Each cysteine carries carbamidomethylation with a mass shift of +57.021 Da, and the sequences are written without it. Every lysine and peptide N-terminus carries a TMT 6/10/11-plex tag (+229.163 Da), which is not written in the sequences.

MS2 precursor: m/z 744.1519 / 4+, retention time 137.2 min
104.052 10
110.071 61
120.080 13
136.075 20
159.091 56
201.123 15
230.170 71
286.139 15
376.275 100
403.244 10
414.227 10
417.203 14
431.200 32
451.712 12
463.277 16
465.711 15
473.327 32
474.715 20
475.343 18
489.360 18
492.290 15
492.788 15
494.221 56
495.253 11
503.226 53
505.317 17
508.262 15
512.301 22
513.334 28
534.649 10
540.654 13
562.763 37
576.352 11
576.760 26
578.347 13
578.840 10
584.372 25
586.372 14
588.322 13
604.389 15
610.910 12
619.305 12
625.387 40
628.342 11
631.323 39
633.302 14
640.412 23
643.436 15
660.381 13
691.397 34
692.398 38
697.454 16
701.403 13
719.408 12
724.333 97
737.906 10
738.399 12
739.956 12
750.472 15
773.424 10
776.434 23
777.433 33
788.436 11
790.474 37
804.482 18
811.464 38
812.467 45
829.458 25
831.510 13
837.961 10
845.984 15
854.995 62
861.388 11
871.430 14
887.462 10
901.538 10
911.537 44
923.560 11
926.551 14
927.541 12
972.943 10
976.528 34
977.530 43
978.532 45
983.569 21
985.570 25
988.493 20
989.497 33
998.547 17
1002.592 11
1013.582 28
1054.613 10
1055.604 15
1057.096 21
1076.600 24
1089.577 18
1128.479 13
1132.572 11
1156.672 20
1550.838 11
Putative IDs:
- YDTDHSGFIETEELKNFLK (very high)
Modified residues: only the fixed ones
Precursor mass error: +1.5 ppm
Bonds covered: 13 of 18
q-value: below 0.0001
Residues whose order the peaks leave open: Y1-D2, T3-D4, L14-K15, N16-F17
Fragment matches: 376.275 -> y1 +K; 489.360 -> y2 +L; 750.472 -> y4 +NF; 610.910 -> y6^2 +LK; 739.956 -> y8^2 +EE; 790.474 -> y9^2 +T; 854.995 -> y10^2 +E; 911.537 -> y11^2 +I; 1013.582 -> y13^2 +GF; 1057.096 -> y14^2 +S; 508.262 -> b2 +YD; 724.333 -> b4 +TD; 861.388 -> b5 +H; 431.200 -> b5^2; 474.715 -> b6^2 +S; 503.226 -> b7^2 +G; 576.760 -> b8^2 +F; 633.302 -> b9^2 +I; 845.984 -> y10-18^2; 465.711 -> b6-18^2; 494.221 -> b7-18^2; 110.071 -> immonium H; 120.080 -> immonium F; 136.075 -> immonium Y; 230.170 -> cleaved tag

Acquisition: Source organism: Felis catus. Conditions of this sample: material: kidney cortex. The peptides result from digestion with trypsin. MS/MS acquired on Orbitrap Fusion Lumos.